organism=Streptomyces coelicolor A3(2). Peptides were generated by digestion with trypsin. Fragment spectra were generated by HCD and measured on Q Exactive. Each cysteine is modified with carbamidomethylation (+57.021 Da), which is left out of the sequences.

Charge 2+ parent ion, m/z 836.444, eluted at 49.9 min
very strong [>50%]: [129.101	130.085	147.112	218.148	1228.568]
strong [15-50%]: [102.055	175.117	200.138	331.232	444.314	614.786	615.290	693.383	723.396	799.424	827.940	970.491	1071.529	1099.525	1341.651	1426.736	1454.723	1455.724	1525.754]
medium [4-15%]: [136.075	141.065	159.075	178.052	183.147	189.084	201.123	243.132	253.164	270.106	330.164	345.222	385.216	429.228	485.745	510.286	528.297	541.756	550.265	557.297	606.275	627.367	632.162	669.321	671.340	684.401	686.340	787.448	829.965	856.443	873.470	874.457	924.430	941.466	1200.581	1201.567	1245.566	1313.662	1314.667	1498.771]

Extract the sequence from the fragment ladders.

The precursor ion at m/z 836.444 carries charge 2+, so its neutral mass is 1670.873 Da.

y ions in order from the C-terminus, measured from water plus a proton (19.018):
y1 147.112: +128.094 = K
y2 218.148: +71.036 = A
y3 331.232: +113.084 = L/I
y4 444.314: +113.082 = L/I
y ion 873.470: +429.156 = an open gap
Last y -> MH+ (whole peptide): 798.41 = an open gap

b series read N-terminus first; origin at a proton (1.007):
b2 159.075: +158.068 = a gap, perhaps A + S, or G + T
b ion 557.297: +398.222 = an open gap
b ion 686.340: +129.043 = E
b ion 799.424: +113.084 = L/I
b ion 856.443: +57.019 = G
b ion 970.491: +114.048 = N
b ion 1099.525: +129.034 = E
b ion 1228.568: +129.043 = E
b ion 1341.651: +113.083 = L/I
b ion 1454.723: +113.072 = L/I
b ion 1525.754: +71.031 = A
Last b -> MH+ - H2O (whole peptide): 128.12 = K

That gives <158.068><398.222>ELGNEELLAK; these steps do not settle the rest. L is written for L/I.

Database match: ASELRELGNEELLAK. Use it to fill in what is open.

Gap 158.068 -> AS (158.069)
Gap 398.222 -> ELR (398.228)
Calculated mass 1670.884 Da; observed 1670.873 Da.

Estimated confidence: near certain
Labelled peaks: 129.10 y1-H2O, 218.15 y2, 130.09 y1-NH3, 1228.57 b11, 147.11 y1, 1341.65 b12, 331.23 y3, 102.06 imm E, 1099.53 b10, 615.29 b11 2+ 13C, 799.42 b7, 1455.72 b13 13C, 827.94 precursor-NH3 2+, 1426.74 a13, 614.79 b11 2+, 1071.53 a10, 444.31 y4, 970.49 b9, 1454.72 b13, 1525.75 b14, 200.14 y2-H2O, 1314.67 a12 13C, 557.30 b5, 201.12 y2-NH3, 1313.66 a12, 1200.58 a11, 550.27 b10 2+, 856.44 b8, 270.11 b3-H2O, 243.13 int EL, 330.16 int SEL, 669.32 b6-NH3, 671.34 b12 2+, 141.07 b2-H2O, 485.75 b9 2+, 606.28 b11-NH3 2+, 686.34 b6, 159.08 b2, 873.47 y8, 541.76 b10-NH3 2+